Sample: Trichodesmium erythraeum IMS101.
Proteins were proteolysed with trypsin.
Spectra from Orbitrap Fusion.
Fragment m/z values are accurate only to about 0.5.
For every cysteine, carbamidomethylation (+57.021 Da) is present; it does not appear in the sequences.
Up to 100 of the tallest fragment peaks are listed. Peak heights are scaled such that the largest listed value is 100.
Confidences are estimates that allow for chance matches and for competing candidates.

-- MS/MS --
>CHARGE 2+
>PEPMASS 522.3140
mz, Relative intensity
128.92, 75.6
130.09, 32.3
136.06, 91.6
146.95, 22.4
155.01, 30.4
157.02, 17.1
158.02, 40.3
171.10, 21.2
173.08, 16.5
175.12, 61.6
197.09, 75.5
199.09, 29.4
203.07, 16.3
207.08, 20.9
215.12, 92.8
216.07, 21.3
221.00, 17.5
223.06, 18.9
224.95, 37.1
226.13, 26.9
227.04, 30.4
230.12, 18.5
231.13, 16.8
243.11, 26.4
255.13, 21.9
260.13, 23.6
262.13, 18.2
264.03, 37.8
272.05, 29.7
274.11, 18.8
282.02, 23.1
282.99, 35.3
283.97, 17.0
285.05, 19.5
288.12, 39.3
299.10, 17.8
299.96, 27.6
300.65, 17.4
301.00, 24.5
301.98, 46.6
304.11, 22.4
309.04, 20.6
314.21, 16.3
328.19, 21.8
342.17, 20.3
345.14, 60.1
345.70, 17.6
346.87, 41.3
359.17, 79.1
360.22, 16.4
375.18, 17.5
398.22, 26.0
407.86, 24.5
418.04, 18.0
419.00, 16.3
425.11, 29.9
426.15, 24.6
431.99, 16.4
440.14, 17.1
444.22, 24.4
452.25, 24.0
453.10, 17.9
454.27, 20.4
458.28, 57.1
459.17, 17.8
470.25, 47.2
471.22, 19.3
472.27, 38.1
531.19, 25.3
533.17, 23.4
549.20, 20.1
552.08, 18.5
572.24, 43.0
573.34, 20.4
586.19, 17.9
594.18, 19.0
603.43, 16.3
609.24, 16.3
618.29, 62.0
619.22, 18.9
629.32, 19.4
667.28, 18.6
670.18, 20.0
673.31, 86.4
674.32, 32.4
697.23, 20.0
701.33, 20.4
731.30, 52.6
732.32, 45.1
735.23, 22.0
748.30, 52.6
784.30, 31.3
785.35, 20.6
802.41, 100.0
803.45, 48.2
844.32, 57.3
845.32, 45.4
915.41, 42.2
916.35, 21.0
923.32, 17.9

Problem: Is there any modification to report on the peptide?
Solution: No, none to report.

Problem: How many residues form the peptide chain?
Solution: Its length is 10 residues.

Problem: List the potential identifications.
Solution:
  KAILSADLGR (prob. 0.99)

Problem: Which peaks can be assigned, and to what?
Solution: {"y1-H2O": 157.02, "y1": 175.12, "a3": 285.05, "y3": 345.14, "a4": 398.22, "y9(2+)": 458.28, "y5": 531.19, "y6": 618.29, "y6 13C": 619.22, "y7": 731.30, "y8": 844.32, "y9": 915.41, "y9 13C": 916.35}

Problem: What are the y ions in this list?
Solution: y1, y3, y5, y6, y7, y8 and y9.

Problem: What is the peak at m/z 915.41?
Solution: It is y9 at m/z 915.41: the last 9 residues (AILSADLGR), charge 1+.

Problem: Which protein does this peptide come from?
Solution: Uncharacterized protein (Tery_4593, Q10W05), residues 22 to 31.